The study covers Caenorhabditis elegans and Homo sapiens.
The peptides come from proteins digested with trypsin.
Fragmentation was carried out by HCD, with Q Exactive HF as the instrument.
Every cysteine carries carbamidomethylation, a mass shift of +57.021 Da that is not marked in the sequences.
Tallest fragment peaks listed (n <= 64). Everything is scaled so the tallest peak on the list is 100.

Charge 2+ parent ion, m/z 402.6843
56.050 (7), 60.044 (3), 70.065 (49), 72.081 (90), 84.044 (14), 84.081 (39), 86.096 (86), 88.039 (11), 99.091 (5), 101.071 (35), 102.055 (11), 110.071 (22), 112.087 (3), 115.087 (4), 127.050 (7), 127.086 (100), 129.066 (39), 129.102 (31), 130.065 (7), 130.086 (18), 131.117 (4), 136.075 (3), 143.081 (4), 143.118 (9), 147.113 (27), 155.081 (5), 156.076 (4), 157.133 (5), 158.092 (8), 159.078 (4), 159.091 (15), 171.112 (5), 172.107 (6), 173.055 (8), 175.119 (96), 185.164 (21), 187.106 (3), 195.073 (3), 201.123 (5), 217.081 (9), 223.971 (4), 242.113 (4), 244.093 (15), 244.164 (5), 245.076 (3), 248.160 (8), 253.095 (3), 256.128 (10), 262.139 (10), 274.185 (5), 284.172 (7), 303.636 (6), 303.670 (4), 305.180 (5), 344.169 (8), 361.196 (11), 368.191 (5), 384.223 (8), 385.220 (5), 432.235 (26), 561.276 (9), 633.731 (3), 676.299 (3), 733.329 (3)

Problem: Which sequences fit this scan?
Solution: {"AGDEAWR": 0.99}

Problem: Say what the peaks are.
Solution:
y1	175.119
y2	361.196
y3	432.235
y4	561.276
y5	676.299
y6	733.329
b2	129.066
b3	244.093
y1-NH3	158.092
y2-NH3	344.169
a2	101.071
E-H2O immonium	84.044
D immonium	88.039
E immonium	102.055
R-NH3 immonium	112.087
W immonium	159.091